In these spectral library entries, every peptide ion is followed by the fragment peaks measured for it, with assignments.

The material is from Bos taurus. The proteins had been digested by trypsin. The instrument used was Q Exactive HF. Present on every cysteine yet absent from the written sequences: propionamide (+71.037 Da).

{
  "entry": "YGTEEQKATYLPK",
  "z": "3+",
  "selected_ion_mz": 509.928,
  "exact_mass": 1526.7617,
  "peak_mz": [110.071,119.049,120.081,129.102,130.086,136.076,141.066,147.044,147.113,148.075,159.077,175.119,185.092,193.097,203.103,204.066,212.975,221.092,226.155,231.098,240.134,241.081,244.166,257.160,270.108,318.146,322.141,336.156,357.251,399.155,417.160,449.574,465.776,466.270,466.762,474.783,492.252,498.248,503.923,520.312,530.297,539.301,545.214,577.335,594.812,603.819,621.362,654.345,665.341,673.853,682.855,688.369,690.272,692.396,744.352,819.381,820.495,948.560,990.451,1008.462,1064.529,1077.591,1103.532,1121.546],
  "intensity": [10,52,11,137,18,1000,13,59,47,36,21,22,11,57,23,12,23,80,90,22,17,12,435,11,24,12,10,13,45,11,13,13,22,34,14,10,14,21,26,15,36,24,13,33,30,50,48,84,15,92,271,12,11,79,10,21,27,22,11,19,12,21,20,54],
  "ann": ["","","","y1-H2O","y1-NH3","imm Y","internal-GT-H2O","","y1","","internal-GT","","","a2","internal-TE-CO","","","b2","y2-H2O","internal-TE","","","y2","internal-QK","","internal-ATY-H2O","b3","internal-ATY","y3","","internal-GTEE","","y8-H2O^2","y8-NH3^2","","y8^2","","","precursor-H2O^3","y4","y9-H2O^2","y9^2","","","y10-H2O^2","y10^2","y5","y11^2","","y12-H2O^2","y12^2","","b6-H2O","y6","","","y7","y8","b9-H2O","b9","","y9","",""]
}
Probability: 0.99

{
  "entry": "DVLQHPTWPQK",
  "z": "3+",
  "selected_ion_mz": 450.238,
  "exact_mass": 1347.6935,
  "peak_mz": [101.071,102.055,110.072,120.081,127.086,129.102,130.086,131.117,136.076,142.086,147.112,159.091,169.097,175.119,185.165,187.107,196.145,197.128,199.180,212.963,213.159,214.154,215.103,215.138,218.150,219.148,224.138,225.123,226.118,233.165,242.151,244.130,249.097,261.155,284.197,310.213,337.222,338.209,361.197,372.224,374.239,378.705,379.207,386.238,423.234,436.290,438.227,440.785,445.278,447.232,502.752,507.328,544.345,558.302,559.302,567.805,586.300,620.417,641.343,657.328,657.436,756.403,875.448,893.461],
  "intensity": [58,41,209,176,52,294,99,44,120,81,158,34,61,71,74,1000,85,190,33,121,38,134,153,79,35,33,116,92,128,61,110,61,84,155,46,36,44,63,48,217,86,70,172,35,112,34,51,364,266,181,62,65,249,35,41,83,57,35,39,79,137,316,37,43],
  "ann": ["imm Q","","imm H","","","y1-H2O","y1-NH3","","","","y1","imm W","","","","a2","","","","","","","b2","","","","","","","","","","","","","","","","","y3","","y6^2","internal-LQH","","","","","","","y7^2","y8-NH3^2","","","y4","","y9^2","","","y5-H2O","","","y6","y7-H2O","y7"]
}
Probability: 0.99